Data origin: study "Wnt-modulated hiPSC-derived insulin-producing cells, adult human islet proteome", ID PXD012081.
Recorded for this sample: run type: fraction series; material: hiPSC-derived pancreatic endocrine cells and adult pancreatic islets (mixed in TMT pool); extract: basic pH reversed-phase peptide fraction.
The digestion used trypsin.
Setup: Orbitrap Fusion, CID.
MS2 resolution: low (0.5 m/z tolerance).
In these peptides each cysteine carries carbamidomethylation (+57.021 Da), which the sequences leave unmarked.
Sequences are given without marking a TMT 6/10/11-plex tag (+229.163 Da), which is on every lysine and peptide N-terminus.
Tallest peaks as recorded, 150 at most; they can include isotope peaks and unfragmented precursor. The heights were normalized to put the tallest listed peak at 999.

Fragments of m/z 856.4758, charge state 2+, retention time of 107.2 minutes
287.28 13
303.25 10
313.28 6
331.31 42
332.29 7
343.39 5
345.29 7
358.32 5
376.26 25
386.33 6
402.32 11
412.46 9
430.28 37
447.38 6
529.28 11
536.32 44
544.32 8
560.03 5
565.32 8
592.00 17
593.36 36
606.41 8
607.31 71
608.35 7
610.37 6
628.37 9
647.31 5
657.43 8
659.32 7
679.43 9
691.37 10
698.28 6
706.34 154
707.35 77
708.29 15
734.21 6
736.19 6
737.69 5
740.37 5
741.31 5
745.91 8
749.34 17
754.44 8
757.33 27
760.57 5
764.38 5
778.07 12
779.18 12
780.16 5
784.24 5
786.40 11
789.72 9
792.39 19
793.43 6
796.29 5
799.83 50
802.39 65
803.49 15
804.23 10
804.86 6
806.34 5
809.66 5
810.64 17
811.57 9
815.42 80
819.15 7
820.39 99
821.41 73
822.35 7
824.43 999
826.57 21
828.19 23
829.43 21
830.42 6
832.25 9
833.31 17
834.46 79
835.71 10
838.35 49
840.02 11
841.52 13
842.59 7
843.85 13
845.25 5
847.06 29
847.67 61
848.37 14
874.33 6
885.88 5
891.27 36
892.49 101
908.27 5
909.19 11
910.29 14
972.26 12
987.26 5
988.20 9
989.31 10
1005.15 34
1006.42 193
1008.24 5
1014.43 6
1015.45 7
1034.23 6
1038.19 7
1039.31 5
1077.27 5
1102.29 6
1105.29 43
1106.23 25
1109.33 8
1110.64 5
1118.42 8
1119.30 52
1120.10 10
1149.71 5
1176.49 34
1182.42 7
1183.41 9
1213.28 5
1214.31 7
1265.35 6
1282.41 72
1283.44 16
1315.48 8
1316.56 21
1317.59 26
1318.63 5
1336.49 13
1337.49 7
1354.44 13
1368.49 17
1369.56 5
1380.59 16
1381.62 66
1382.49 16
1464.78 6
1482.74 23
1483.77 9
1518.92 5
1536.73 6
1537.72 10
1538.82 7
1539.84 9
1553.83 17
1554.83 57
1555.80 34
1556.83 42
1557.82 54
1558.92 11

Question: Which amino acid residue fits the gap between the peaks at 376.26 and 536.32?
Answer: Subtraction gives 160.06, which matches the residue mass of cysteine (C) with carbamidomethylation (160.03).

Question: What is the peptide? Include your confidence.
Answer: TVYNLADVACK
Estimated confidence: 99%

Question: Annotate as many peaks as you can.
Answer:
376.26 → y1
536.32 → y2
607.31 → y3
706.34 → y4
892.49 → y6
1282.41 → y9
1381.62 → y10
331.31 → b1
430.28 → b2
593.36 → b3
820.39 → b5
891.27 → b6
1006.42 → b7
1176.49 → b9
802.39 → b5-H2O
608.35 → y3 isotope
803.49 → b5-H2O isotope
1283.44 → y9 isotope
1382.49 → y10 isotope

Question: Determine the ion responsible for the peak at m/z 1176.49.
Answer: The ion b9 gives the peak at m/z 1176.49; it corresponds to the first 9 residues (TVYNLADVA), charge 1+.

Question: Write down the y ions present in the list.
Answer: y1, y2, y3, y4, y6, y9 and y10.

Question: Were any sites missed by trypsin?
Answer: The peptide contains none.

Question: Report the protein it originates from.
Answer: Protein Wnt-5a (WNT5A, P41221), residues 229 to 239.